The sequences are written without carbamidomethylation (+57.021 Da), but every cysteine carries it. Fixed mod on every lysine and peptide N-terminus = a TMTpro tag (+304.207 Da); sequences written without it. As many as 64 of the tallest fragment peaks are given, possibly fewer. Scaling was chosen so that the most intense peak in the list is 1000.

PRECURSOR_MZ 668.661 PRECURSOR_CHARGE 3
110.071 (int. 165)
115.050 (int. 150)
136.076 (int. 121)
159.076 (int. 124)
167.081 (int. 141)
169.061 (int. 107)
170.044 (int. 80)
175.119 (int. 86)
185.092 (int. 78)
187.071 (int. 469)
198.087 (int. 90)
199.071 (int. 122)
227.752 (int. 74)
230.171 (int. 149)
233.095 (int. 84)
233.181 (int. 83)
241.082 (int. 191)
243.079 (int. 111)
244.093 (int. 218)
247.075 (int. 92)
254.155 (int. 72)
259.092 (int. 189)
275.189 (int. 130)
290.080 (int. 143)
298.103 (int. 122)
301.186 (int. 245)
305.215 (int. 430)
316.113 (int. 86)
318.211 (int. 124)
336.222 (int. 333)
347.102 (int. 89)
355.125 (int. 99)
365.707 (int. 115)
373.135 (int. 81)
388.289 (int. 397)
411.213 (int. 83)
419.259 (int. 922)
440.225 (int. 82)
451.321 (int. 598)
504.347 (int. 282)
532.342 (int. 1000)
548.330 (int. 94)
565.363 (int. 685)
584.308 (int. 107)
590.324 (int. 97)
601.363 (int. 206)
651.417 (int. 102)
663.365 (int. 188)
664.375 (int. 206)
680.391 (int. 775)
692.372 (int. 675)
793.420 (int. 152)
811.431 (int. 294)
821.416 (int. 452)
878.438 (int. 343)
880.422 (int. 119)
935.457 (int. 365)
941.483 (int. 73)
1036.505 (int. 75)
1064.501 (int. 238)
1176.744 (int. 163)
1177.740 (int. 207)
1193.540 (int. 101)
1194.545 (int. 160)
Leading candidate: NICEGGEEMDNK
Probability correct: 0.99
PTMs: only the fixed ones; Formula: C69[13C]14H136N18[15N]4O30S2; Theoretical neutral mass: 2002.9585 Da; Share of listed intensity explained: 69%; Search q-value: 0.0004; Source protein: DNA-directed RNA polymerase II subunit RPB1 (POLR2A, P24928); Organism: Homo sapiens; Precursor neutral mass: 2002.961 Da; Order taken from the database: none
Assignments: 451.321 -> y1; 565.363 -> y2; 680.391 -> y3; 811.431 -> y4; 419.259 -> b1; 532.342 -> b2; 692.372 -> b3; 821.416 -> b4; 878.438 -> b5; 935.457 -> b6; 1064.501 -> b7; 1193.540 -> b8; 663.365 -> y3-NH3; 793.420 -> y4-H2O; 504.347 -> a2; 664.375 -> a3; 1036.505 -> a7; 115.050 -> internal-GG; 159.076 -> internal-EG-CO; 169.061 -> internal-EG-H2O; 187.071 -> internal-EG; 241.082 -> internal-EE-H2O; 244.093 -> internal-EGG; 247.075 -> internal-MD; 259.092 -> internal-EE; 290.080 -> internal-CE; 298.103 -> internal-GEE-H2O; 316.113 -> internal-GEE; 347.102 -> internal-CEG; 373.135 -> internal-EGGE; 305.215 -> tag ion

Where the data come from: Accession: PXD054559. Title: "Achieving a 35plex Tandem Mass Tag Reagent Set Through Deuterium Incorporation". The sample comes from Homo sapiens. Conditions of this sample: material: cells. Digested with trypsin. Fragmentation was done with HCD.